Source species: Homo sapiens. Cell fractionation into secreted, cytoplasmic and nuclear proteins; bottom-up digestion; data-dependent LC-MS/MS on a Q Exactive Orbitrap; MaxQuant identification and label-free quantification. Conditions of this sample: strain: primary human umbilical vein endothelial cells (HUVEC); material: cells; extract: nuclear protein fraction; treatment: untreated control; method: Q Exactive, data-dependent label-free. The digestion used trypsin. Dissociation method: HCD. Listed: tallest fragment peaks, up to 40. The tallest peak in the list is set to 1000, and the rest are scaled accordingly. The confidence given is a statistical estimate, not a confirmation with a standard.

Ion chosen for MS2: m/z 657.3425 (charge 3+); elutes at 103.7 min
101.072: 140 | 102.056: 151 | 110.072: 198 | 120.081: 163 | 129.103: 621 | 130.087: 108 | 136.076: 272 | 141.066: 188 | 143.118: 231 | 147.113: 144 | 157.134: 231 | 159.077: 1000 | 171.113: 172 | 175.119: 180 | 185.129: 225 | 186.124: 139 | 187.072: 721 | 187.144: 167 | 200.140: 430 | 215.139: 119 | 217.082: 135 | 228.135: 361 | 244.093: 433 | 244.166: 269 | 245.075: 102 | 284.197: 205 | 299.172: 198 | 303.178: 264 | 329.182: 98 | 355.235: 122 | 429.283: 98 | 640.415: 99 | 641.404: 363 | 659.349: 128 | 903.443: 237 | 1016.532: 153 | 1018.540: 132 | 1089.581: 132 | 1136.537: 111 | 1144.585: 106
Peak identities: y1 = 147.113 | y2 = 244.166 | y4 = 429.283 | y8 = 903.443 | y9 = 1016.532 | y10 = 1144.585 | b2 = 187.072 | b3 = 244.093 | y1-H2O = 129.103 | y1-NH3 = 130.087 | y3-NH3 = 355.235 | a2 = 159.077 | int(GLL) = 284.197 | int(AVQ) = 299.172 | imm(Q) = 101.072 | imm(E) = 102.056
Ranked matches:
1. DAGEGLLAVQITDQ[+0.9840]EGKPK (good)
Precursor mass error: +2.7 ppm
Explained intensity: 50%
Cleavages seen: 8 of 18
Protein match: Filamin-B (FLNB, O75369)
Position in protein: 1546-1564
Taxon: Homo sapiens
Precursor neutral mass: 1969.006 Da